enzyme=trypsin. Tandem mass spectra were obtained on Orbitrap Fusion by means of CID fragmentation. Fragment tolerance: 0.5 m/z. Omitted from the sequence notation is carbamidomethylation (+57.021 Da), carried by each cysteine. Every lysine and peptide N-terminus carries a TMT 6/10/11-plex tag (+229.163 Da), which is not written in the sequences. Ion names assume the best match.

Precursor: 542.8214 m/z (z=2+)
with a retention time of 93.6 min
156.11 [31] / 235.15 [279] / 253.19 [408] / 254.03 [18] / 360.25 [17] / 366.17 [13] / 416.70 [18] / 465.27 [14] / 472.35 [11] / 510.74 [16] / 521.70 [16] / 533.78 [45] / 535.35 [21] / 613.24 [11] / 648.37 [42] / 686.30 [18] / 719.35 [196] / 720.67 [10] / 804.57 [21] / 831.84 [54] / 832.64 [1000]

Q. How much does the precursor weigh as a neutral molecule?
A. Neutral mass: 1083.628 Da; formula: (m/z − 1.00728) × 2.

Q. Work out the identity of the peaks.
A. b6 832.64; y2 253.19; y2-H2O 235.15; b5 719.35; precursor-H2O++ 533.78; b4 648.37; y1 156.11; a6 804.57; b3 535.35

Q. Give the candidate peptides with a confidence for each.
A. {"YAAIAIPH": "99%"}

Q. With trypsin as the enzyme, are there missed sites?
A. No, none.

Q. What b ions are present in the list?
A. b3, b4, b5 and b6.

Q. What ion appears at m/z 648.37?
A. That's b4 at m/z 648.37, in other words the first 4 residues (YAAI), charge 1+.

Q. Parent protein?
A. Vacuolar protein sorting-associated protein 35 (PAPYR_12477, A0ABQ8U1U7), residues 827 to 834.